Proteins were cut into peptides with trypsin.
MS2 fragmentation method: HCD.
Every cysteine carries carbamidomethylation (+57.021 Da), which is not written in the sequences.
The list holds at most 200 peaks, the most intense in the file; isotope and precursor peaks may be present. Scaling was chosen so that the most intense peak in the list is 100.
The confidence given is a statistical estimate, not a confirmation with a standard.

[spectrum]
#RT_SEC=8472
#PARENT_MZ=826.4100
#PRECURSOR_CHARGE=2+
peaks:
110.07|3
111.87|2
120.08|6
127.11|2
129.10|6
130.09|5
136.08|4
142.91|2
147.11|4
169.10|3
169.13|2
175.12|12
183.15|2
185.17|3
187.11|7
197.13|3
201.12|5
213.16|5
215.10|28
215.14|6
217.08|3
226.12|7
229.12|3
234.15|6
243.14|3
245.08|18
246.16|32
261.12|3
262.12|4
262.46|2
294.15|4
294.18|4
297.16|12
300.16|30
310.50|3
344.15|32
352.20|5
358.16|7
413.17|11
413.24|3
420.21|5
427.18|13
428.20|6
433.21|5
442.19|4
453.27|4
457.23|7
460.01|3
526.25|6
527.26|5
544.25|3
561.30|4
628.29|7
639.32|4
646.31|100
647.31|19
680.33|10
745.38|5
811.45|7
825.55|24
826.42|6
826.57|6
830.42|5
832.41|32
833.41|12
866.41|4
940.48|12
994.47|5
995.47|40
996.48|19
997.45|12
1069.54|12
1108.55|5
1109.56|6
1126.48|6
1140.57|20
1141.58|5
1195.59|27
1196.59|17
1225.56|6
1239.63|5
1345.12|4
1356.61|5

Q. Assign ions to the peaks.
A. 147.11 = y1+ +K; 234.15 = y2+ +S; 420.21 = y4+ +GQ(+0.98); 646.31 = y6+ +PE; 745.38 = y7+ +V; 832.41 = y8+ +S; 995.47 = y9+ +Y; 1108.55 = y10+ +L; 1195.59 = y11+ +S; 215.10 = b2+ +VD; 344.15 = b3+ +E; 457.23 = b4+ +L; 129.10 = y1-H2O+; 130.09 = y1-NH3+; 628.29 = y6-H2O+; 526.25 = b5-H2O+; 187.11 = a2+; 169.13 = internal-VP-CO; 197.13 = internal-VP; 201.12 = internal-LS; 215.14 = internal-EL-CO; 217.08 = internal-Q(+0.98)S; 243.14 = internal-EL; 245.08 = internal-DE; 358.16 = internal-DEL; 413.17 = internal-PEGQ(+0.98); 136.08 = imm Y; 647.31 = y6+ 13C; 833.41 = y8+ 13C; 1196.59 = y11+ 13C

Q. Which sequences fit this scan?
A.
  VDELSLYSVPEGQ(+0.98)SK (confidence 0.99)

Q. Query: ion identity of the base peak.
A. m/z 646.31 is labelled y6+, which refers to the last 6 residues (PEGQSK), charge 1+.

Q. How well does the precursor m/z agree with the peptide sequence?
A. The calculated m/z is 826.4067, so the error is +4.0 ppm.